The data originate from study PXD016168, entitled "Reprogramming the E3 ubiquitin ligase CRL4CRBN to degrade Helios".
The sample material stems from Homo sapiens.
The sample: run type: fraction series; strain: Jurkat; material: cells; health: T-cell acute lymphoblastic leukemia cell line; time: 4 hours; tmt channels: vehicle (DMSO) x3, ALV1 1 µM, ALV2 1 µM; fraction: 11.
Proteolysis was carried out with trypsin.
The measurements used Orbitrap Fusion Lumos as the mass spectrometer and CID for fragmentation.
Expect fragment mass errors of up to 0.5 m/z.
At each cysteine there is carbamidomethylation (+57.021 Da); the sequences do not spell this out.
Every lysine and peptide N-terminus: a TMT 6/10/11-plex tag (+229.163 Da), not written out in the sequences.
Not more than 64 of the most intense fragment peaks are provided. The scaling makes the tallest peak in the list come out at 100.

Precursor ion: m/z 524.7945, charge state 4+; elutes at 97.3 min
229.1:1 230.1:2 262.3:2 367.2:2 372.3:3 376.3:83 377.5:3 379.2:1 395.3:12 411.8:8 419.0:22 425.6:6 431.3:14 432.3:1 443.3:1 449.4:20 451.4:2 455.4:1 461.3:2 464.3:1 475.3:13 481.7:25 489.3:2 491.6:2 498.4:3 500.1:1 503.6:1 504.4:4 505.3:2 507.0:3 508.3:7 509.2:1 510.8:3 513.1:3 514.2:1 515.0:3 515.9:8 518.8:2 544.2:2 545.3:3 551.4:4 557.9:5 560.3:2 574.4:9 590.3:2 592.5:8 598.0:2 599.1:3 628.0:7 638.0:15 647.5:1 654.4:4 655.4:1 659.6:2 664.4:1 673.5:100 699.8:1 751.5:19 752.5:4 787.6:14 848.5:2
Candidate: HHSTPLIVCAPMFK
Probability: 0.99
Alternative assignments: none close
Formula: C90[13C]8H156N22[15N]2O22S2; Theoretical neutral mass: 2095.1477 Da; Precursor error: +0.6 ppm; Explained intensity: 67%
Ions assigned:
ion	m/z
y2++	262.3
y1	376.3
y1 isotope	377.5
b5++	395.3
y5++	411.8
b10+++	449.4
b11+++	481.7
b2	504.4
b7++	508.3
b8++	557.9
b9++	638.0
b10++	673.5
y4	751.5
y4 isotope	752.5
b12++	787.6